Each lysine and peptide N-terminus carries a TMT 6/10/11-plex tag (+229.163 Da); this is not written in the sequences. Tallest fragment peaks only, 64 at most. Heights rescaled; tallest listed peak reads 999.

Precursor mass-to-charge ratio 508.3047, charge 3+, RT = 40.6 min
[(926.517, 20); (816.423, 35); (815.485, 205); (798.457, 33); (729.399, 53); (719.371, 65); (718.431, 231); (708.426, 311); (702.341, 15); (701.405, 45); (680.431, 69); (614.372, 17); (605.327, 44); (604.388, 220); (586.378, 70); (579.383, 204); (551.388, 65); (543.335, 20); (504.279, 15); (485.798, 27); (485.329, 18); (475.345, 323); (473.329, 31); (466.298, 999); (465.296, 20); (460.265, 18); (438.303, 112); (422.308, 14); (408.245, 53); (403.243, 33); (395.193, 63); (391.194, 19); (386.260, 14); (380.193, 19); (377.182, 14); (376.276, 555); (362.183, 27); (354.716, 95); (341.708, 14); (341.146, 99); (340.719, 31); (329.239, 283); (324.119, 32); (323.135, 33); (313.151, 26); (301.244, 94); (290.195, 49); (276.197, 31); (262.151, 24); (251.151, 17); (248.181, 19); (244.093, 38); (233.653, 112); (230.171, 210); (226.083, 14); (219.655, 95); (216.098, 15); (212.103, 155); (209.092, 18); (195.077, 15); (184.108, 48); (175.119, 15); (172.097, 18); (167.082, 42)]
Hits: {"VHIEPNEVK": "near certain"}
Formula: C63[13C]8H117N15[15N]2O19; Error: +0.1 ppm; Share of listed intensity explained: 85%; Bonds covered: 8 of 8; Protein match: GH04973p (Dmel\CG10194, Q9VIV6); Residues the ladder does not order: none
Peak labels:
376.28,y1+
475.35,y2+
604.39,y3+
718.43,y4+
815.49,y5+
408.25,y5++
329.24,b1+
466.30,b2+
233.65,b2++
579.38,b3+
290.20,b3++
708.43,b4+
354.72,b4++
403.24,b5++
460.27,b6++
586.38,y3-H2O+
701.41,y4-NH3+
798.46,y5-NH3+
926.52,y6-H2O+
301.24,a1+
438.30,a2+
551.39,a3+
680.43,a4+
184.11,internal PN-CO
212.10,internal PN
216.10,internal NE-CO
226.08,internal NE-H2O
244.09,internal NE
251.15,internal HI
323.14,internal EPN-H2O
341.15,internal EPN
362.18,internal HIE-H2O
380.19,internal HIE
230.17,intact tag

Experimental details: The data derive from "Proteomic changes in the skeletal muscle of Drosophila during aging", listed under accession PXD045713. The sample under study is from Drosophila melanogaster. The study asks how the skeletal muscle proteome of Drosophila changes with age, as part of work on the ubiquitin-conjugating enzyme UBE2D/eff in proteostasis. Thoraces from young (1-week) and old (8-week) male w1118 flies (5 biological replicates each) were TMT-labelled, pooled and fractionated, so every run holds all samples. The sample: run type: fraction series; strain: w1118; material: thorax (skeletal muscle), male; mixed conditions: age 1 week and 8 weeks; fraction: 15. Peptides were produced with trypsin as the protease. MS2 spectra: HCD, acquired on Orbitrap Fusion.